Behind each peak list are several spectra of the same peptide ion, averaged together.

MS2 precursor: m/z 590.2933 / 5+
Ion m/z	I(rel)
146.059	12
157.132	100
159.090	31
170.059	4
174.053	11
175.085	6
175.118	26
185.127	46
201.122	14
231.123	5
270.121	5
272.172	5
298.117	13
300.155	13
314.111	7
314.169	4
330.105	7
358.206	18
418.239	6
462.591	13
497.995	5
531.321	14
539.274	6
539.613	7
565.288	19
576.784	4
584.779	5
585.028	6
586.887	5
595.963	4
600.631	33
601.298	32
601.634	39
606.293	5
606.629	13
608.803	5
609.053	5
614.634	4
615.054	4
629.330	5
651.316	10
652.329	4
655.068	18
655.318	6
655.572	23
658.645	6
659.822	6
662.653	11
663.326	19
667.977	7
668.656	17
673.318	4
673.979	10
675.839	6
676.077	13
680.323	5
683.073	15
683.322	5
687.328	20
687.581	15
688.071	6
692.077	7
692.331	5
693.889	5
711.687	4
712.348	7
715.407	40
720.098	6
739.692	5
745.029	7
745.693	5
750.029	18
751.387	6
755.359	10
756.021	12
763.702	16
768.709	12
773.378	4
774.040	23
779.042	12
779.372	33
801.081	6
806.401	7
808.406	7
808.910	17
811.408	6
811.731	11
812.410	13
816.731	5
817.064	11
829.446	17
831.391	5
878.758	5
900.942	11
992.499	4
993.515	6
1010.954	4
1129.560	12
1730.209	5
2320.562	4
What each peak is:
y1 +R	175.118
y3 +KD	418.239
y4 +L	531.321
y6 +PS	715.407
y6++	358.206
y7 +N	829.446
y8 +Y	992.499
y9 +H	1129.560
y9++	565.288
y11+++ +KK	462.591
y13++ +DD	808.406
y13+++	539.274
y14+++ +W[+15.9949]	606.629
y16+++ +IW[+15.9949]	711.687
y17+++ +D	750.029
y19+++ +LA	811.408
y20+++ +W[+15.9949]	878.758
b2 +AL	185.127
b3 +E	314.169
b5 +W[+15.9949]L	629.330
y7-NH3	812.410
b14-H2O++	900.942
a2	157.132
p-NH3^5	586.887
int. LAD	300.155
imm. W	159.090
y13+++ isotope	539.613
y19+++ isotope	811.731
Top hit: ALEW[+15.9949]LADIW[+15.9949]W[+15.9949]DDKKHYNPSLKDR (confident)
Modifications: oxidation on W4, oxidation on W9 and oxidation on W10
Formula: C135H195N35O40
Share of listed intensity explained: 40%
Bond coverage: 16 of 22
Order taken from the database: A1-L2, I8-W9, P18-S19, K21-D22

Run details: Ions fragmented via HCD.